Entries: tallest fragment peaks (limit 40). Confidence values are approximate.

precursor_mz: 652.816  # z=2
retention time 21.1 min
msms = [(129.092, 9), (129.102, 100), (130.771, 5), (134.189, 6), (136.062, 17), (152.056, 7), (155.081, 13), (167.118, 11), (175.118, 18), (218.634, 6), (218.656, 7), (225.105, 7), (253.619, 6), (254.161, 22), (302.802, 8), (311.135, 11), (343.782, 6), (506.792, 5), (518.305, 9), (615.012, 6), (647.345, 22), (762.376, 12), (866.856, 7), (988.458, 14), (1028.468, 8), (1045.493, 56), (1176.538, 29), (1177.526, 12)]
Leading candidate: KMGPEDEQKSR (confidence 99%)
Chemical formula: C52H89N17O20S
Monoisotopic mass: 1303.6190 Da
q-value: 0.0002
Peak annotations: {"175.118": "y1", "518.305": "y4", "647.345": "y5", "762.376": "y6", "988.458": "y8", "1045.493": "y9", "1176.538": "y10", "1028.468": "y9-17"}

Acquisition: Sample conditions: material: conidial surface peptides (trypsin shaving); medium: potato dextrose agar. For digestion, trypsin was used. Instrument for these spectra: Q Exactive HF.